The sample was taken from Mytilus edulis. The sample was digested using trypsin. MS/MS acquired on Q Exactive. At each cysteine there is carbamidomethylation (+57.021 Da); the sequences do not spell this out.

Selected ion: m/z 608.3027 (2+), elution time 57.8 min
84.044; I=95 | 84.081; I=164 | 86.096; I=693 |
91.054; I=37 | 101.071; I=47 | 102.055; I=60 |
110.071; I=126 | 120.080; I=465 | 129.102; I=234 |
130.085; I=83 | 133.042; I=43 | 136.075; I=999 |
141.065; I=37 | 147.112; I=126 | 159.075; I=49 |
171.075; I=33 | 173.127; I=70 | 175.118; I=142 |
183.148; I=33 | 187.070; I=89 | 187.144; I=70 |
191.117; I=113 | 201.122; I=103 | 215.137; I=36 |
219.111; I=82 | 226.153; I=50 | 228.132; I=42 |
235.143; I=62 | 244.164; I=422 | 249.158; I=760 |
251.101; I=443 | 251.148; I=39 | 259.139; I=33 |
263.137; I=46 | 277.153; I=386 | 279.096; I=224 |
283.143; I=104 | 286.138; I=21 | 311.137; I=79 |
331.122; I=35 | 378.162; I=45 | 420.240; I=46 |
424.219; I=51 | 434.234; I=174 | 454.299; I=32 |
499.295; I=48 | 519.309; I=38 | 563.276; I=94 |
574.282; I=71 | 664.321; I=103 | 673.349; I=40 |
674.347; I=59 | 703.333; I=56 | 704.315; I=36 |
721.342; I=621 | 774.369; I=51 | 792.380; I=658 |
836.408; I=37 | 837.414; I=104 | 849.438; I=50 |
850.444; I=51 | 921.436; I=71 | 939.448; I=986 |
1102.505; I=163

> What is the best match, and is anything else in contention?
IYFAGTESATR
ID confidence: 99%

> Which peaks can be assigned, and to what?
84.044 = immonium E-H2O, 86.096 = immonium L/I, 102.055 = immonium E, 120.080 = immonium F, 136.075 = immonium Y, 141.065 = GT-H2O internal, 159.075 = GT internal, 175.118 = y1, 191.117 = FA-CO internal, 219.111 = FA internal, 249.158 = a2, 277.153 = b2, 283.143 = YF-CO internal, 311.137 = YF internal, 424.219 = b3, 434.234 = y4, 563.276 = y5, 664.321 = y6, 703.333 = y7-H2O, 704.315 = y7-NH3, 721.342 = y7, 774.369 = y8-H2O, 792.380 = y8, 921.436 = y9-H2O, 939.448 = y9, 1102.505 = y10

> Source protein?
Amine oxidase (MEDL_8773, A0A8S3QEP6), residues 427 to 437.

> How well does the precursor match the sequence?
By calculation the m/z is 608.3039, which means an error of -1.9 ppm.

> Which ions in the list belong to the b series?
b2 and b3.

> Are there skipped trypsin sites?
None present.